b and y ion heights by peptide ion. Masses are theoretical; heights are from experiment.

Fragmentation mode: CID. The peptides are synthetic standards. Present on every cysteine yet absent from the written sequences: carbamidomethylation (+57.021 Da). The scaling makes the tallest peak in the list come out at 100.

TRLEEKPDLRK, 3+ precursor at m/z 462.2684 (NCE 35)
  mz=147.113 int=1 <y1>
  mz=186.124 int=1 <b3^2+>
  mz=208.653 int=1 <y3^2+>
  mz=250.645 int=3 <b4^2+>
  mz=258.156 int=5 <b2>
  mz=266.166 int=1 <y4^2+>
  mz=303.214 int=1 <y2>
  mz=314.692 int=43 <y5^2+>
  mz=315.166 int=9 <b5^2+>
  mz=371.240 int=5 <b3>
  mz=378.740 int=19 <y6^2+>
  mz=379.214 int=19 <b6^2+>
  mz=416.298 int=31 <y3>
  mz=427.740 int=4 <b7^2+>
  mz=443.261 int=19 <y7^2+>
  mz=485.254 int=25 <b8^2+>
  mz=500.283 int=42 <b4>
  mz=507.783 int=1 <y8^2+>
  mz=531.325 int=8 <y4>
  mz=541.796 int=1 <b9^2+>
  mz=564.325 int=4 <y9^2+>
  mz=619.846 int=7 <b10^2+>
  mz=628.378 int=57 <y5>
  mz=629.325 int=100 <b5>
  mz=642.375 int=1 <y10^2+>
  mz=756.473 int=1 <y6>
  mz=757.420 int=23 <b6>
  mz=854.473 int=1 <b7>
  mz=885.515 int=1 <y7>
  mz=969.500 int=3 <b8>
  mz=1082.584 int=1 <b9>

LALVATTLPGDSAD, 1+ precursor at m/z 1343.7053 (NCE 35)
  mz=397.281 int=1 <b4>
  mz=407.141 int=1 <y4>
  mz=464.162 int=3 <y5>
  mz=468.318 int=2 <b5>
  mz=561.215 int=100 <y6>
  mz=569.366 int=2 <b6>
  mz=670.413 int=17 <b7>
  mz=674.299 int=31 <y7>
  mz=775.347 int=6 <y8>
  mz=783.497 int=67 <b8>
  mz=876.395 int=13 <y9>
  mz=880.550 int=1 <b9>
  mz=937.572 int=2 <b10>
  mz=947.432 int=14 <y10>
  mz=1046.500 int=4 <y11>
  mz=1052.599 int=14 <b11>
  mz=1139.631 int=11 <b12>
  mz=1159.584 int=7 <y12>
  mz=1210.668 int=13 <b13>
  mz=1230.621 int=1 <y13>

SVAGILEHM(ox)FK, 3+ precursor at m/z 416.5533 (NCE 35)
  mz=147.113 int=1 <y1>
  mz=187.108 int=9 <b2>
  mz=221.112 int=1 <y3^2+>
  mz=258.145 int=1 <b3>
  mz=289.641 int=1 <y4^2+>
  mz=294.181 int=1 <y2>
  mz=315.166 int=1 <b4>
  mz=354.163 int=1 <y5^2+>
  mz=428.250 int=1 <b5>
  mz=441.217 int=1 <y3>
  mz=467.247 int=1 <y7^2+>
  mz=477.739 int=1 <b9^2+>
  mz=495.758 int=4 <y8^2+>
  mz=531.276 int=100 <y9^2+>
  mz=541.334 int=1 <b6>
  mz=551.273 int=1 <b10^2+>
  mz=578.276 int=1 <y4>
  mz=580.810 int=1 <y10^2+>
  mz=670.377 int=1 <b7>
  mz=707.318 int=1 <y5>
  mz=820.402 int=1 <y6>
  mz=933.486 int=1 <y7>

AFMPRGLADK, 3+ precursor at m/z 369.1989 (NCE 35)
  mz=147.113 int=1 <y1>
  mz=167.092 int=1 <y3^2+>
  mz=219.113 int=11 <b2>
  mz=252.145 int=1 <y5^2+>
  mz=262.140 int=1 <y2>
  mz=330.195 int=1 <y6^2+>
  mz=333.177 int=2 <y3>
  mz=350.153 int=2 <b3>
  mz=378.722 int=21 <y7^2+>
  mz=387.210 int=1 <b7^2+>
  mz=422.729 int=1 <b8^2+>
  mz=444.242 int=100 <y8^2+>
  mz=446.261 int=1 <y4>
  mz=447.206 int=1 <b4>
  mz=480.242 int=1 <b9^2+>
  mz=503.282 int=1 <y5>
  mz=517.776 int=12 <y9^2+>
  mz=603.307 int=1 <b5>
  mz=660.329 int=1 <b6>
  mz=756.436 int=1 <y7>
  mz=773.413 int=1 <b7>

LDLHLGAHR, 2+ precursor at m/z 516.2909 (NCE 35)
  mz=175.119 int=5 <y1>
  mz=220.622 int=1 <y4^2+>
  mz=229.118 int=2 <b2>
  mz=240.134 int=1 <b4^2+>
  mz=277.164 int=1 <y5^2+>
  mz=296.676 int=1 <b5^2+>
  mz=312.178 int=5 <y2>
  mz=325.187 int=1 <b6^2+>
  mz=342.202 int=1 <b3>
  mz=345.693 int=31 <y6^2+>
  mz=383.215 int=5 <y3>
  mz=402.235 int=100 <y7^2+>
  mz=429.235 int=1 <b8^2+>
  mz=440.236 int=67 <y4>
  mz=459.749 int=12 <y8^2+>
  mz=479.261 int=18 <b4>
  mz=553.320 int=61 <y5>
  mz=592.345 int=26 <b5>
  mz=649.367 int=4 <b6>
  mz=690.379 int=15 <y6>
  mz=720.404 int=5 <b7>
  mz=803.464 int=3 <y7>
  mz=857.463 int=8 <b8>
  mz=918.490 int=1 <y8>

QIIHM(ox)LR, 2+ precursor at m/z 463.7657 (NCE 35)
  mz=175.119 int=49 <y1>
  mz=242.150 int=15 <b2>
  mz=286.652 int=21 <y4^2+>
  mz=288.203 int=10 <y2>
  mz=320.168 int=3 <b5^2+>
  mz=343.194 int=14 <y5^2+>
  mz=355.234 int=100 <b3>
  mz=376.710 int=3 <b6^2+>
  mz=399.736 int=11 <y6^2+>
  mz=435.238 int=19 <y3>
  mz=492.293 int=4 <b4>
  mz=572.297 int=30 <y4>
  mz=639.328 int=5 <b5>
  mz=685.381 int=61 <y5>
  mz=752.412 int=70 <b6>
  mz=798.465 int=6 <y6>

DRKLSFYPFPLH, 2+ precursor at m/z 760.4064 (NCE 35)
  mz=269.161 int=3 <y2>
  mz=272.135 int=2 <b2>
  mz=366.214 int=42 <y3>
  mz=374.211 int=1 <b6^2+>
  mz=387.203 int=1 <y6^2+>
  mz=400.230 int=2 <b3>
  mz=460.737 int=1 <y7^2+>
  mz=504.253 int=3 <y8^2+>
  mz=504.269 int=3 <b8^2+>
  mz=513.282 int=10 <y4>
  mz=513.314 int=10 <b4>
  mz=560.795 int=7 <y9^2+>
  mz=577.803 int=4 <b9^2+>
  mz=600.346 int=5 <b5>
  mz=610.335 int=37 <y5>
  mz=624.842 int=5 <y10^2+>
  mz=626.330 int=8 <b10^2+>
  mz=682.872 int=24 <b11^2+>
  mz=702.893 int=100 <y11^2+>
  mz=747.415 int=26 <b6>
  mz=773.398 int=14 <y6>
  mz=910.478 int=58 <b7>
  mz=920.466 int=7 <y7>
  mz=1007.499 int=18 <y8>
  mz=1007.531 int=18 <b8>
  mz=1120.583 int=7 <y9>
  mz=1154.599 int=83 <b9>
  mz=1248.678 int=5 <y10>
  mz=1251.652 int=3 <b10>
  mz=1364.736 int=65 <b11>

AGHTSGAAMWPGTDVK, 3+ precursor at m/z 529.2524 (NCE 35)
  mz=181.108 int=1 <y3^2+>
  mz=246.181 int=8 <y2>
  mz=256.117 int=1 <b6^2+>
  mz=260.142 int=1 <y5^2+>
  mz=266.125 int=1 <b3>
  mz=308.669 int=31 <y6^2+>
  mz=327.154 int=2 <b8^2+>
  mz=361.208 int=1 <y3>
  mz=367.172 int=1 <b4>
  mz=392.674 int=11 <b9^2+>
  mz=401.708 int=20 <y7^2+>
  mz=454.204 int=2 <b5>
  mz=462.256 int=2 <y4>
  mz=467.229 int=7 <y8^2+>
  mz=485.714 int=92 <b10^2+>
  mz=502.747 int=2 <y9^2+>
  mz=511.226 int=10 <b6>
  mz=519.277 int=13 <y5>
  mz=534.240 int=1 <b11^2+>
  mz=538.266 int=1 <y10^2+>
  mz=562.751 int=1 <b12^2+>
  mz=582.263 int=3 <b7>
  mz=610.292 int=1 <y12^2+>
  mz=613.275 int=1 <b13^2+>
  mz=616.330 int=100 <y6>
  mz=653.300 int=11 <b8>
  mz=670.788 int=6 <b14^2+>
  mz=720.322 int=6 <b15^2+>
  mz=729.346 int=1 <y14^2+>
  mz=757.856 int=1 <y15^2+>
  mz=784.341 int=24 <b9>
  mz=802.409 int=16 <y7>
  mz=933.450 int=2 <y8>
  mz=970.420 int=16 <b10>
  mz=1004.487 int=1 <y9>

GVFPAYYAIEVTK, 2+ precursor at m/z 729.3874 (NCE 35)
  mz=248.160 int=3 <y2>
  mz=304.166 int=10 <b3>
  mz=347.229 int=2 <y3>
  mz=401.218 int=1 <b4>
  mz=412.232 int=1 <y7^2+>
  mz=472.255 int=4 <b5>
  mz=476.271 int=7 <y4>
  mz=529.282 int=1 <y9^2+>
  mz=577.808 int=100 <y10^2+>
  mz=589.356 int=5 <y5>
  mz=635.319 int=14 <b6>
  mz=651.342 int=87 <y11^2+>
  mz=660.393 int=7 <y6>
  mz=798.382 int=5 <b7>
  mz=823.456 int=13 <y7>
  mz=869.419 int=6 <b8>
  mz=982.503 int=10 <b9>
  mz=986.519 int=11 <y8>
  mz=1057.556 int=5 <y9>
  mz=1111.546 int=2 <b10>
  mz=1154.609 int=77 <y10>
  mz=1210.614 int=3 <b11>
  mz=1301.678 int=5 <y11>
  mz=1311.662 int=3 <b12>